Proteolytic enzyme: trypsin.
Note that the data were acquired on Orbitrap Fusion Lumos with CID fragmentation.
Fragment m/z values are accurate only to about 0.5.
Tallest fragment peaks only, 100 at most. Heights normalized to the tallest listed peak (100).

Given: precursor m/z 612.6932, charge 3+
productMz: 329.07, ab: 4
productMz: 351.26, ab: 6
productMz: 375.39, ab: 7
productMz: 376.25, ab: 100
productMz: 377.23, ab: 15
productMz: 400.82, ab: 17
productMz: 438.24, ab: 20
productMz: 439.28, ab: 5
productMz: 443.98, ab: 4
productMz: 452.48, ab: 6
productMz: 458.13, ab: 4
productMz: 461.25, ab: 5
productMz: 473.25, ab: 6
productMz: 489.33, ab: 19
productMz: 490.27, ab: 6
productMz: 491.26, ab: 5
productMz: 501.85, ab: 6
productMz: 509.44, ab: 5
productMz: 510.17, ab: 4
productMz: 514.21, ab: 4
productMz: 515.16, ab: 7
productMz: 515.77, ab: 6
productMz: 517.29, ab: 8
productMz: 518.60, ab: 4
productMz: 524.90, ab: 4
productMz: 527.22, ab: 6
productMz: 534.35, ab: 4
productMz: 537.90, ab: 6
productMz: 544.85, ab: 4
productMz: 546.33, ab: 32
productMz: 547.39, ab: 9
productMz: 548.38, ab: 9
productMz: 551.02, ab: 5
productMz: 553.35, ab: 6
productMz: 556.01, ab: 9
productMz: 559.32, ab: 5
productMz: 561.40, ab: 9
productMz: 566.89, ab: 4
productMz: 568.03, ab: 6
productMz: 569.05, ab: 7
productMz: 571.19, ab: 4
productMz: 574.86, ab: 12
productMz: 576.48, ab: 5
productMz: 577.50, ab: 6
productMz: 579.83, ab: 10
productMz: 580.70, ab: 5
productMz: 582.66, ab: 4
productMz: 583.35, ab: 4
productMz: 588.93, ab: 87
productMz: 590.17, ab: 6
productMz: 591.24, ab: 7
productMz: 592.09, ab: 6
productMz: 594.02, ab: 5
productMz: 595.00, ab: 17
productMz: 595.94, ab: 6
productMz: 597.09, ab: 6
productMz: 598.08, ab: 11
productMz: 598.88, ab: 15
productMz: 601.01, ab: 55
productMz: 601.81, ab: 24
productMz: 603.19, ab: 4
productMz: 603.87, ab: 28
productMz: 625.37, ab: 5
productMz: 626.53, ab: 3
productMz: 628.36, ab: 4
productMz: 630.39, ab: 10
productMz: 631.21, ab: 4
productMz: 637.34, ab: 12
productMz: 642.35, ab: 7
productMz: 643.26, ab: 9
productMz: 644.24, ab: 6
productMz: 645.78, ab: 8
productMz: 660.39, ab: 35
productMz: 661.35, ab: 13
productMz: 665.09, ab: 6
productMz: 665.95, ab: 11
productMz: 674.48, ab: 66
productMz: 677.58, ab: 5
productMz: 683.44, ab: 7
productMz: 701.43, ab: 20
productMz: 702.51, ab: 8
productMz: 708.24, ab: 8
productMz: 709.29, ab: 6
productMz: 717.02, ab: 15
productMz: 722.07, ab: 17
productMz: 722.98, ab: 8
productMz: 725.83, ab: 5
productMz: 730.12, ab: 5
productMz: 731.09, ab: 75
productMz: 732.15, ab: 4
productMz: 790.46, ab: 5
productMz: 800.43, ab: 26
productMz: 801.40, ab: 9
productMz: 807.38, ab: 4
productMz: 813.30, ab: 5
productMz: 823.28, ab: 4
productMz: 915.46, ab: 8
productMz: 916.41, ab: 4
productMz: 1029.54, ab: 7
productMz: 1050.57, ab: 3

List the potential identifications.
{"(tmt)-STVLAVDNFNGIK(tmt)": 0.99}

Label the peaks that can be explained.
376.25 = y1; 588.93 = b9 2+; 731.09 = b12 2+; 674.48 = b11 2+; 660.39 = y4; 546.33 = y3; 603.87 = y9 2+; 800.43 = b6; 701.43 = b5; 489.33 = y2; 595.00 = y9-H2O 2+; 722.07 = b12-H2O 2+; 400.82 = b6 2+; 377.23 = y1 isotope; 661.35 = y4 isotope; 630.39 = b4; 579.83 = b9-H2O 2+; 801.40 = b6 isotope; 547.39 = y3 isotope; 517.29 = b3; 645.78 = b10 2+; 915.46 = b7; 702.51 = b5 isotope; 683.44 = b5-H2O; 1029.54 = b8; 490.27 = y2 isotope; 461.25 = y6 2+; 807.38 = y5; 916.41 = b7 isotope; 631.21 = b4 isotope

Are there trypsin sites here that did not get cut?
No site was missed.

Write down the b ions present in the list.
b3, b4, b5, b6, b7, b8, b9, b10, b11 and b12.

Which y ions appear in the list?
y1, y2, y3, y4, y5, y6 and y9.

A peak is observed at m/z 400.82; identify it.
m/z 400.82, ion b6 2+, the first 6 residues (STVLAV), charge 2+.